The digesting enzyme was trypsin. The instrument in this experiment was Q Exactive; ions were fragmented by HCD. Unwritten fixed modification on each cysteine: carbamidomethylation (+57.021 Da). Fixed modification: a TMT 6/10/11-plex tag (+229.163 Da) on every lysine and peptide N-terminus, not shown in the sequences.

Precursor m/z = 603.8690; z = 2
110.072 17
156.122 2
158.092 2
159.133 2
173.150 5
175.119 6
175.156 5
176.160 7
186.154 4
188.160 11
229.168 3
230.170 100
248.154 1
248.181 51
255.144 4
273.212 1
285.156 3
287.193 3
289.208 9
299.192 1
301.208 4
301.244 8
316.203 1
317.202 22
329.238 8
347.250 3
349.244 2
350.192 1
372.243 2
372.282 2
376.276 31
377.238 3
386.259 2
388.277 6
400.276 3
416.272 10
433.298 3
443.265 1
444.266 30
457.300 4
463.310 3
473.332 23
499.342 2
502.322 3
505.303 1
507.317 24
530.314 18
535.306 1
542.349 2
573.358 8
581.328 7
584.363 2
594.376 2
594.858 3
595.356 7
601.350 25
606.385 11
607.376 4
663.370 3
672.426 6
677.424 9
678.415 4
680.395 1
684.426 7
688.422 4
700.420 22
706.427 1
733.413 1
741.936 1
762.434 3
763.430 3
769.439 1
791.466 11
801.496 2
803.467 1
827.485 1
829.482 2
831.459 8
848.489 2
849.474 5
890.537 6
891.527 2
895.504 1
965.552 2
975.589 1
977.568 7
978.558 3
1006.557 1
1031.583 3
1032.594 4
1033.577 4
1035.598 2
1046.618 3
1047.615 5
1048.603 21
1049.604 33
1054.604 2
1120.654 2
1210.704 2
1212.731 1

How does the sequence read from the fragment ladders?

The precursor ion at m/z 603.8690 carries charge 2+, so its neutral mass is 1205.723 Da.

y ions: C-terminus first, starting mass water plus a proton (19.018):
y1 376.276: +357.258 = K(+229.16)
y2 507.317: +131.041 = M
y3 606.385: +99.068 = V
y4 677.424: +71.039 = A
y5 791.466: +114.042 = N
y6 890.537: +99.071 = V
The whole peptide (MH+) lies 316.19 above the last y ion, matching S with the terminal +229.16

Reading from the N-terminal end, the b series starts at a proton (1.007):
b1 317.202: +316.195 = S with the terminal +229.16
b2 416.272: +99.070 = V
b3 530.314: +114.042 = N
b4 601.350: +71.036 = A
b5 700.420: +99.070 = V
b6 831.459: +131.039 = M
Gap between the last b ion and the whole peptide (MH+, less water): 357.26 = K(+229.16)

Result: SVNAVMK, 1205.721 Da (calculated).

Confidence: near certain
Fragment assignments: 230.17 (tag ion) | 285.16 (int. VNA) | 289.21 (a(1)) | 317.20 (b(1)) | 376.28 (y(1)) | 388.28 (a(2)) | 416.27 (b(2)) | 502.32 (a(3)) | 507.32 (y(2)) | 530.31 (b(3)) | 573.36 (a(4)) | 594.86 (prec-H2O++) | 595.36 (prec-NH3++) | 601.35 (b(4)) | 606.39 (y(3)) | 672.43 (a(5)) | 677.42 (y(4)) | 700.42 (b(5)) | 791.47 (y(5)) | 803.47 (a(6)) | 831.46 (b(6)) | 890.54 (y(6))